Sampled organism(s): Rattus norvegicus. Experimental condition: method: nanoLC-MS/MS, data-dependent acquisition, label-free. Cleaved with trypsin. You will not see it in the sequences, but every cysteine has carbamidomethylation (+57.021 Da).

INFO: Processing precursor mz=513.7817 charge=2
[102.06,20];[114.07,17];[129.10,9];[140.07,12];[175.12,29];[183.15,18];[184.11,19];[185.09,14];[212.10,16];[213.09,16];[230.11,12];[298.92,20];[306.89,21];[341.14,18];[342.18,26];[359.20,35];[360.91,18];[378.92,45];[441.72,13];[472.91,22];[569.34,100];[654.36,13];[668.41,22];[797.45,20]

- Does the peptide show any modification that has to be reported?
  No.

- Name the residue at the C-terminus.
  Arginine, symbol R.

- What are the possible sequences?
  QTEVPIPSR, 0.99

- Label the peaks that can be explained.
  {"102.06": "immonium E", "175.12": "y1", "185.09": "internal PS", "212.10": "b2-H2O", "213.09": "b2-NH3", "230.11": "b2", "341.14": "b3-H2O", "342.18": "y3-NH3", "359.20": "y3", "569.34": "y5", "668.41": "y6", "797.45": "y7"}

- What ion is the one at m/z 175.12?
  Ion: y1. m/z: 175.12. Corresponds to the last residue (R), charge 1+.